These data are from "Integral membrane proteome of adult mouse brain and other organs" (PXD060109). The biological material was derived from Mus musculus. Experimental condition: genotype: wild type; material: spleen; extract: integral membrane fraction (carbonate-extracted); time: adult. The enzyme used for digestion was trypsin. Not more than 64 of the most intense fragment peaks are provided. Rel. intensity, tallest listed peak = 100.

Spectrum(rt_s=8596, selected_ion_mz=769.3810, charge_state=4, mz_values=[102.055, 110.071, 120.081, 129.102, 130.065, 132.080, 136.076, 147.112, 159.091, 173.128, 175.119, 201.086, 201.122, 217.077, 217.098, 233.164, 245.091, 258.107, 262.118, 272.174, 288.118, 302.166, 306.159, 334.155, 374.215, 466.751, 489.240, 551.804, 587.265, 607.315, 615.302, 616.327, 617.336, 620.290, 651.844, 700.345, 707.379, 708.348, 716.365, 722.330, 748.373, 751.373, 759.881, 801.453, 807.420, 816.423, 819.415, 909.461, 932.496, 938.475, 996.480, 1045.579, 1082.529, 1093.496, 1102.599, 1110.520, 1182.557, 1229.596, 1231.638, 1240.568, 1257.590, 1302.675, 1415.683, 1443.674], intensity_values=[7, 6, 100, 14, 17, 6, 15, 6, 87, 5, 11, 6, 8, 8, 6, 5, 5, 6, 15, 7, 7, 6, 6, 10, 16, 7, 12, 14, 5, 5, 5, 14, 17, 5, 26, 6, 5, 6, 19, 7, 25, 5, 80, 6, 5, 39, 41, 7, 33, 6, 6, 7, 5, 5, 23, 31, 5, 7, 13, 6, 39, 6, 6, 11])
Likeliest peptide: FNTSIRDFEFWLSEAEGLLAMKDQAR
Confidence: 0.99
Alternative assignments: none found
PTMs: none | Elemental formula: C138H208N36O42S | Calculated mass: 3073.4968 Da | Error: -0.6 ppm | Backbone bonds with an ion: 17 of 25 | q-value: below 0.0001 | Taxon: Mus musculus | Order not fixed by the main ion series: F1-N2, T3-E9, Q24-A25
Peak annotations: imm. E = 102.055, imm. F = 120.081, imm. W = 159.091, internal SI-CO = 173.128, y1+ = 175.119, internal EA = 201.086, internal SI = 201.122, b2-NH3+ = 245.091, internal AEG = 258.107, b2+ = 262.118, internal SEA = 288.118, internal FW-CO = 306.159, internal FW = 334.155, y3+ = 374.215, y8++ = 466.751, y4+ = 489.240, y10++ = 551.804, y11-H2O++ = 607.315, y11++ = 616.327, y5+ = 617.336, b10-H2O++ = 620.290, y12++ = 651.844, y13++ = 716.365, b11++ = 722.330, y6+ = 748.373, y14-NH3++ = 751.373, y14++ = 759.881, y15-H2O++ = 807.420, y15++ = 816.423, y7+ = 819.415, y16++ = 909.461, y8+ = 932.496, y24+++ = 938.475, y9+ = 1045.579, a9+ = 1082.529, b9-NH3+ = 1093.496, y10+ = 1102.599, b9+ = 1110.520, b21++ = 1229.596, y11+ = 1231.638, b10-NH3+ = 1240.568, b10+ = 1257.590, y12+ = 1302.675, b11+ = 1443.674